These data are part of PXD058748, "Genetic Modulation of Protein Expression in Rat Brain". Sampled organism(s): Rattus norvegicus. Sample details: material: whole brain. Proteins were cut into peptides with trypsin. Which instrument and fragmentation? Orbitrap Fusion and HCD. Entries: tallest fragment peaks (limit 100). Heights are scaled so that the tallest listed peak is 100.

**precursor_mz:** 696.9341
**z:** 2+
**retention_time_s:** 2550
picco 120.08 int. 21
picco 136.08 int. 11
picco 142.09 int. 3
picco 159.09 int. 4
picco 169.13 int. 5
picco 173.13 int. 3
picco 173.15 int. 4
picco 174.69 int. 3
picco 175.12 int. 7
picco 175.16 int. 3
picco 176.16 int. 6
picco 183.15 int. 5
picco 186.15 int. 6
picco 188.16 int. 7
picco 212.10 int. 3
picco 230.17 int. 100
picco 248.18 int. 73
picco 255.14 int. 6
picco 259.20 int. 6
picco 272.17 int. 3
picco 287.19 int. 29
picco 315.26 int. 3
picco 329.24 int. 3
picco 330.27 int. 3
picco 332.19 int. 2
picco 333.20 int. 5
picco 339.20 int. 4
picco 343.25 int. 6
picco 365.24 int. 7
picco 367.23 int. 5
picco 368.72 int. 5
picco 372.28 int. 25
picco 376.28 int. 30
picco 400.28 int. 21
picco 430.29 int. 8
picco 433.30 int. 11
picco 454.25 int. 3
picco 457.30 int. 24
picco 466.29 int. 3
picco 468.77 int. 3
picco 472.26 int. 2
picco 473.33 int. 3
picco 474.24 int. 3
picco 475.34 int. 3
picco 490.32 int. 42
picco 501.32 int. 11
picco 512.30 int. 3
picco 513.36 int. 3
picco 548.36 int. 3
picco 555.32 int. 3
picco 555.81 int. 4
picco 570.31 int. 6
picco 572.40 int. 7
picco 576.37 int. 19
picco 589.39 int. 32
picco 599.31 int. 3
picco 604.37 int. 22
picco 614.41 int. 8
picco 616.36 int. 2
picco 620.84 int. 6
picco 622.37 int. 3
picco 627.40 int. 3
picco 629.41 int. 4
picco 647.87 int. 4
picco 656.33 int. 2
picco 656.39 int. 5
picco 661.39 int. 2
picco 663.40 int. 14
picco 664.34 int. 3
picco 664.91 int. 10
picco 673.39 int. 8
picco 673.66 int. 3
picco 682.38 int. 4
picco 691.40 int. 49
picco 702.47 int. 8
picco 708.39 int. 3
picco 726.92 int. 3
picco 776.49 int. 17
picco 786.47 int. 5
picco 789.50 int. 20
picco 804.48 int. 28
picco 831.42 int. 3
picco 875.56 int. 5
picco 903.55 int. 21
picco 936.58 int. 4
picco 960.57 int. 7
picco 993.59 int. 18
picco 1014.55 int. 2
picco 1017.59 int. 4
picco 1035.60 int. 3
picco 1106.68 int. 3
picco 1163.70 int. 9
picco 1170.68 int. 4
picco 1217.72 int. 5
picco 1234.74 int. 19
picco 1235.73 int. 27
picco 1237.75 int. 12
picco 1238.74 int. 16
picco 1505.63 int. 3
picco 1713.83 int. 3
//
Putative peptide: [TMT6plex]-GLGFSIVGGK[TMT6plex], confident
Chemical formula: C59[13C]8H111N13[15N]2O16
Calculated monoisotopic mass: 1391.8542 Da
Mass error: -0.4 ppm
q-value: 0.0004
Source protein: Pro-interleukin-16 (Il16, A0A8I6AF93)
Taxon: Rattus norvegicus
Residues whose order the peaks leave open: none
Explained peaks:
mz,ion
120.08,immonium F
230.17,intact tag
259.20,a1
287.19,b1
372.28,a2
376.28,y1
400.28,b2
433.30,y2
457.30,b3
490.32,y3
576.37,a4
589.39,y4
604.37,b4
663.40,a5
673.39,b5-H2O
691.40,b5
702.47,y5
776.49,a6
786.47,b6-H2O
789.50,y6
804.48,b6
875.56,a7
903.55,b7
936.58,y7
960.57,b8
993.59,y8
1017.59,b9
1106.68,y9